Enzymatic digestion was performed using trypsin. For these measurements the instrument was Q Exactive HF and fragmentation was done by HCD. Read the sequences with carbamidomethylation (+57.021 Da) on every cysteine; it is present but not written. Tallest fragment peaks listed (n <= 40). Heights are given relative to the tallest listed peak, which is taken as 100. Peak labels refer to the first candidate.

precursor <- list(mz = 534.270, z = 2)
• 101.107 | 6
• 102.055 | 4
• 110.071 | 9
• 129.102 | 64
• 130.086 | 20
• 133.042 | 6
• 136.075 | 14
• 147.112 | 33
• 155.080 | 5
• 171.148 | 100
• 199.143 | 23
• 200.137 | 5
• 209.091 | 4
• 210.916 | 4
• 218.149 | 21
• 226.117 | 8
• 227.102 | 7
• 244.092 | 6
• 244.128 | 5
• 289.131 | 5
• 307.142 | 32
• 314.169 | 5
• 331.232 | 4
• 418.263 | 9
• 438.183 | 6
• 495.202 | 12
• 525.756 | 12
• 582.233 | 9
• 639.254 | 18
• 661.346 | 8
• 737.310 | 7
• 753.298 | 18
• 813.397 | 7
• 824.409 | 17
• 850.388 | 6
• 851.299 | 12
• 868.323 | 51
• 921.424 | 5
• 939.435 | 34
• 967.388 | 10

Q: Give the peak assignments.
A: a1 at 101.107, immonium E at 102.055, y1-H2O at 129.102, y1-NH3 at 130.086, immonium Y at 136.075, y1 at 147.112, y2-H2O at 200.137, y2 at 218.149, b2-H2O at 226.117, b2-NH3 at 227.102, b2 at 244.128, y3 at 331.232, y4 at 418.263, precursor-NH3++ at 525.756, y6 at 661.346, b6 at 737.310, y7 at 824.409, b7 at 850.388, b8 at 921.424, y8 at 939.435

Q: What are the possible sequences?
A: KDYNESLAK
Assignment confidence: 0.99

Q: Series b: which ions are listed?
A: b2, b6, b7 and b8.

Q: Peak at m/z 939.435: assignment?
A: Identity of m/z 939.435: y8 - the last 8 residues (DYNESLAK), charge 1+.